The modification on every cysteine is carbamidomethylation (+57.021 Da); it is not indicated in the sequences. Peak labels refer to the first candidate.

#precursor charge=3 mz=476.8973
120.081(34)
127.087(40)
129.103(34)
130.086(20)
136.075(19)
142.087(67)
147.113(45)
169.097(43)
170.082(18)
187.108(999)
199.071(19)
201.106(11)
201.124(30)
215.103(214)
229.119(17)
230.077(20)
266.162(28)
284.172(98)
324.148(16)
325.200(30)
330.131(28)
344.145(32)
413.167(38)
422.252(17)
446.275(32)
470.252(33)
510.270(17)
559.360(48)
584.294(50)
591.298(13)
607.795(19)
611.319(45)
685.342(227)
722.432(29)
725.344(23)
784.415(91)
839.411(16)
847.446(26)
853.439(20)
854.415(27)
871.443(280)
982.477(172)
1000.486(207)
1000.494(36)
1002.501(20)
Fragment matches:
- y1+, 147.113
- y2+, 284.172
- y3+, 470.252
- y4+, 584.294
- y5+, 685.342
- y6+, 784.415
- y7+, 871.443
- y8+, 1000.486
- y10++, 607.795
- b2+, 215.103
- b3+, 330.131
- y1-H2O+, 129.103
- y1-NH3+, 130.086
- y2-H2O+, 266.162
- y7-H2O+, 853.439
- y7-NH3+, 854.415
- y8-H2O+, 982.477
- a2+, 187.108
- int. VT, 201.124
- int. VE, 229.119
- int. WH, 324.148
- int. DVE, 344.145
Peptide: DVDVESVTNWHK
Estimated confidence: near certain, 99%
Modifications: none; Precursor error: +1.4 ppm; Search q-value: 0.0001; Neutral mass: 1427.670 Da; Stretches of unproven order: D1-V2

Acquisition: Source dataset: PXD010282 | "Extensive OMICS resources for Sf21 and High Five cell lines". The study's record names Spodoptera frugiperda and Trichoplusia ni. Protein cleavage by trypsin. Peaks come from MaxQuant's processed lists, in which most multiply charged fragments are given as 1+.